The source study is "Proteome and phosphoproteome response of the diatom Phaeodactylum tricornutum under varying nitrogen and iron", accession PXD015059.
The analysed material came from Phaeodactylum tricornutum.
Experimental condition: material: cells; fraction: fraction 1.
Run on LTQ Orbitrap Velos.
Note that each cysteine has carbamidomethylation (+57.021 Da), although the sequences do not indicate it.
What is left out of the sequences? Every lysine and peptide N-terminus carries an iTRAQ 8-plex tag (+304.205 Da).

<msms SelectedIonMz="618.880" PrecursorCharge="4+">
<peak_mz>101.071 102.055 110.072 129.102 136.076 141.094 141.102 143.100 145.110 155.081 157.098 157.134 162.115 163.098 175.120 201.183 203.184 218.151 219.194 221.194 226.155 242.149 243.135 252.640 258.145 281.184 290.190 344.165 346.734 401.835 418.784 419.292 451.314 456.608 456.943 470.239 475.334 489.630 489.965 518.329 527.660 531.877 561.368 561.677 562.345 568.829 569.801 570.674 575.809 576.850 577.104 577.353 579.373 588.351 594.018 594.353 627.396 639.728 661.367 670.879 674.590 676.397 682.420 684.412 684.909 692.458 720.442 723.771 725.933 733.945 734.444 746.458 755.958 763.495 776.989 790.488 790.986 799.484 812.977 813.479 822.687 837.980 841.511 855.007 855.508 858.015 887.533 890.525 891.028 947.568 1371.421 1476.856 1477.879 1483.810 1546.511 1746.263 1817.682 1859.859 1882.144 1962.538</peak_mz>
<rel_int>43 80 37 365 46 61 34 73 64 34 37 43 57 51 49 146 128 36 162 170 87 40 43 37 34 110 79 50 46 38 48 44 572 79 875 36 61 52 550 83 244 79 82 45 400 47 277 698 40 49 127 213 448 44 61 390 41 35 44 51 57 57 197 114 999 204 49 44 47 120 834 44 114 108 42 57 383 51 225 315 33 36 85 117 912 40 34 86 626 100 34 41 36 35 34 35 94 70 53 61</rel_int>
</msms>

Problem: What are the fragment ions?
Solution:
101.071 → imm Q
102.055 → imm E
242.149 → int(LQ)
243.135 → int(IE)
290.190 → y2²⁺
346.734 → y3²⁺
451.314 → y1
456.943 → b6³⁺
489.965 → b7³⁺
527.660 → b8³⁺
561.368 → y2-H2O
562.345 → y2-NH3
570.674 → b9³⁺
579.373 → y2
594.353 → b10³⁺
627.396 → b5²⁺
676.397 → b6-NH3²⁺
684.909 → b6²⁺
692.458 → y3
725.933 → b7-NH3²⁺
734.444 → b7²⁺
763.495 → y4
790.986 → b8²⁺
855.508 → b9²⁺
891.028 → b10²⁺
947.568 → b11²⁺

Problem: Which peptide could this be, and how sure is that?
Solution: KRNVFDVIEALQK, confident, 99%

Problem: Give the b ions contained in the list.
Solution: b5, b6, b7, b8, b9, b10 and b11.